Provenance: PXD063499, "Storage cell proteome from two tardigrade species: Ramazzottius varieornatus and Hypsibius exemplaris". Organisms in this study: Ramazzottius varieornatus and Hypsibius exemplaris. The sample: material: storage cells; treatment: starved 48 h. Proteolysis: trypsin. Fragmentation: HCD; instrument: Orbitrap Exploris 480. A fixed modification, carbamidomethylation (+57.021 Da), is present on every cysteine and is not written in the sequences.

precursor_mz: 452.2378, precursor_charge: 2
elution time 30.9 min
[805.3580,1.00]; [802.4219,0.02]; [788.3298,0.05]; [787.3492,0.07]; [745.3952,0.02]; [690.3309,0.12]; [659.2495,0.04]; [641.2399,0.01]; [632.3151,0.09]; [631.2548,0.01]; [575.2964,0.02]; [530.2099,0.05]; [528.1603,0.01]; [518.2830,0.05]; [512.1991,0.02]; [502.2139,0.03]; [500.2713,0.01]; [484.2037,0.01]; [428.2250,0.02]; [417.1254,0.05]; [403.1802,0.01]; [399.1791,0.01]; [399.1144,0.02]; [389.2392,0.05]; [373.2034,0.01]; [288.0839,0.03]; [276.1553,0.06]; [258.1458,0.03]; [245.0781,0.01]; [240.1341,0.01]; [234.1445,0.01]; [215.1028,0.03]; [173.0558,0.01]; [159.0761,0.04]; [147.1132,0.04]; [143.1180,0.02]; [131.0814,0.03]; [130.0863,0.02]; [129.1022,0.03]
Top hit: TGLGFGHSK - 0.90
Modified residues: none; Elemental formula: C40H62N12O12; Theoretical neutral mass: 902.4610 Da; Mass error: +0.0 ppm; Matched intensity: 16%; Bonds covered: 7 of 8; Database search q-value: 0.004; Protein: Vitellogenin domain-containing protein (RvY_01091-1, A0A1D1UL60); Location: 66-74; Species: Ramazzottius varieornatus; Specificity: one end was not made by the enzyme; Order not shown by the fragments: G6-H7
Matched peaks: {"129.10": "y1-H2O", "130.09": "y1-NH3", "131.08": "a2", "147.11": "y1", "159.08": "b2", "234.14": "y2", "373.20": "y7++", "428.23": "y4", "575.30": "y5", "632.32": "y6", "745.40": "y7", "802.42": "y8"}